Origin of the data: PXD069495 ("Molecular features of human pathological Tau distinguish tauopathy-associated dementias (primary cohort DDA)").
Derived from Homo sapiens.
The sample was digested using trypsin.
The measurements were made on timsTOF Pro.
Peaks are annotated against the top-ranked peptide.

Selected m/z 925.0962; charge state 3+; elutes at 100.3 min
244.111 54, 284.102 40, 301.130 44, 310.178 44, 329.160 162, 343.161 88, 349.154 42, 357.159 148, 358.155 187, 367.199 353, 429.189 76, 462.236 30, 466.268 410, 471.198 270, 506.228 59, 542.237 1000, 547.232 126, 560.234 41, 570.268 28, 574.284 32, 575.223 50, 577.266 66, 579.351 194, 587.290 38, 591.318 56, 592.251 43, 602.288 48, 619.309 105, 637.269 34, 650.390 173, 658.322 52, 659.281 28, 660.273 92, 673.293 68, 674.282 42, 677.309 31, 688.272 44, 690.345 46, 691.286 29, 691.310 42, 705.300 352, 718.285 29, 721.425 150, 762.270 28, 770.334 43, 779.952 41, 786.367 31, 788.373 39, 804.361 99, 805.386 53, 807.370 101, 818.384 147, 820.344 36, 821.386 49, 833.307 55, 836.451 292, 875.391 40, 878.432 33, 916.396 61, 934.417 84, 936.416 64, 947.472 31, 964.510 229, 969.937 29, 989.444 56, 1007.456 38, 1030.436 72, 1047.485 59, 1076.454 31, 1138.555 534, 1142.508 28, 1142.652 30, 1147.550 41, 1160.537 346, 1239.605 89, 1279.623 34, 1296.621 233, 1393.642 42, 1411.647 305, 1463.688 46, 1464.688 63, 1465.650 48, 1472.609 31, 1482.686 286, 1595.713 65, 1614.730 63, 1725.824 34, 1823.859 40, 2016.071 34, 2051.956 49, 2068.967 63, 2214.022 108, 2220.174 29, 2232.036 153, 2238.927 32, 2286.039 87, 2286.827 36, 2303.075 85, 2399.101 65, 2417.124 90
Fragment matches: y2 (310.178); y3 (367.199); y4 (466.268); y5 (579.351); y6 (650.390); y7 (721.425); y8 (836.451); y9 (964.510); y10 (1138.555); y11 (1239.605); y12 (1296.621); y13 (1411.647); y14 (1482.686); y15++ (807.370); y19 (2068.967); y20 (2232.036); y21 (2303.075); y22 (2417.124); b3 (357.159); b4 (471.198); b5 (542.237); b6 (705.300); b7 (818.384); b10 (1160.537); y13-H2O (1393.642); y14-H2O (1464.688); y14-NH3 (1465.650); y15-H2O (1595.713); y18-NH3++ (969.937); y19-NH3 (2051.956); y20-H2O (2214.022); y21-NH3 (2286.039); y22-H2O (2399.101); b6-NH3 (688.272); b8-NH3 (916.396); b9-NH3 (1030.436); a3 (329.160); a6 (677.309); int(WN) (301.130); int(IDN) (343.161); int(GWN) (358.155); int(GWNA) (429.189); int(NAYI) (462.236); int(YIDN) (506.228)
Likeliest peptide: (+42.01)-AGWNAYIDNLMADGTC(+71.04)QDAAIVGYK
Estimated confidence: 99%
Also possible: n/a
Precursor error: +5.2 ppm | Matched intensity: 74% | Protein match: Profilin-1 (PFN1, P07737) | Species: Homo sapiens | Observed mass: 2772.267 Da